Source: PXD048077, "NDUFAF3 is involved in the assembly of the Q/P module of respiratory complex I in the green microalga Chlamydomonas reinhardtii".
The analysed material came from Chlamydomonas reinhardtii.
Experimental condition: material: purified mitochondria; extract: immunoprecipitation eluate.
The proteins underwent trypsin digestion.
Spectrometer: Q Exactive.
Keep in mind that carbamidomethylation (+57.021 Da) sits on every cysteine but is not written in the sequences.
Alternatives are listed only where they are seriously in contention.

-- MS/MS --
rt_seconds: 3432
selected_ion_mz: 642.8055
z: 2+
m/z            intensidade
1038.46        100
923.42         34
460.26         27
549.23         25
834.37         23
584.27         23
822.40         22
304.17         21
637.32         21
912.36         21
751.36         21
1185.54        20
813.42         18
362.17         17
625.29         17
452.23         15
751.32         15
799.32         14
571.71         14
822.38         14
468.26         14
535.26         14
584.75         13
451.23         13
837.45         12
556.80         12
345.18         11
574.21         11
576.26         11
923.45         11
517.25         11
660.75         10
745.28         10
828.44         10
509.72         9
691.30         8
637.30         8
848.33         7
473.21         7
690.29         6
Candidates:
1) VFN(+0.98)TANWFER | high
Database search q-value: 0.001; Stretches of unproven order: E9-R10
Assigned peaks: y8+ (1038.46), b7+ (834.37), y9-H2O++ (584.27), y6+ (822.40), y2+ (304.17), y4+ (637.32), y5+ (751.36), y9+ (1185.54), b3+ (362.17), y9-NH3++ (584.75), y3+ (451.23), y7+ (923.45)